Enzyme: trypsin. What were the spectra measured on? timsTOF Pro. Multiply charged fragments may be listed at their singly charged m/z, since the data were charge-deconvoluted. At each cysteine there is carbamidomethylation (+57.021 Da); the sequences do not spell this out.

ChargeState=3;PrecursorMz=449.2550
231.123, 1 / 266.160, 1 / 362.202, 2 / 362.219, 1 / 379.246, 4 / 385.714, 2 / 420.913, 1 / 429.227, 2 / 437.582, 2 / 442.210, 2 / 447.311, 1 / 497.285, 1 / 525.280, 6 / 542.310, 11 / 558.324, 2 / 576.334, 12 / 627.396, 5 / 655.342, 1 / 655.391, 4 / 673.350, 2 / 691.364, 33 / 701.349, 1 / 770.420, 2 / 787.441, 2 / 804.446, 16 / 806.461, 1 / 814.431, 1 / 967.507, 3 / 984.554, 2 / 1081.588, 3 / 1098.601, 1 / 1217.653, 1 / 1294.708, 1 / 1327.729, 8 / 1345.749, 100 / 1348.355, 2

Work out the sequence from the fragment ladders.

Neutral mass 1344.743 Da (precursor m/z 449.2550, 3+).

y ions, from the C-terminus, starting at water plus a proton (19.018):
y? 362.202: +343.184 = a stretch of undetermined residues
y? 576.334: +214.132 = a gap that may be L/I + T (this step gives no order)
y? 691.364: +115.030 = D
y? 804.446: +113.082 = L/I
y? 967.507: +163.061 = Y
y? 1217.653: +250.146 = a gap that may be H + L/I (this step gives no order)
Spacing between the final y ion and MH+: 128.10 = K

Reading the b ions from the N-terminus, with a proton (1.007) as the start:
b2 266.160: +265.153 = a gap that may be H + K (this step gives no order)
b3 379.246: +113.086 = L/I
b4 542.310: +163.064 = Y
b5 655.391: +113.081 = L/I
b6 770.420: +115.029 = D
b? 984.554: +214.134 = a gap that may be L/I + T (this step gives no order)
b? 1098.601: +114.047 = N
From the last b ion to the whole peptide (MH+, less water): 229.14 = a gap that may be K + T (this step gives no order)

The complement of y 1217.653 lies 137.06 from b 266.160: H

These steps get as far as KHLYLD[gap 214.134]N[gap 229.14], leaving the gaps open. I and L are not distinguished.

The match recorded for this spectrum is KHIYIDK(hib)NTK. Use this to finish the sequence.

- K(hib): calculated 214.132, observed 214.134
- TK: calculated 229.143, observed 229.14
Total: 1344.740 Da calculated, 1344.743 Da from the precursor.

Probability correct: 90%
Interpreted peaks:
1345.749: precursor
691.364: y5
804.446: y6
576.334: y4
542.310: b4
525.280: b4-17
627.396: a5
655.391: b5
379.246: b3
967.507: y7
385.714: b6^2
673.350: y5-18
558.324: y4-18
770.420: b6
362.202: y3
984.554: b7
362.219: b3-17
1217.653: y9
1098.601: b8
266.160: b2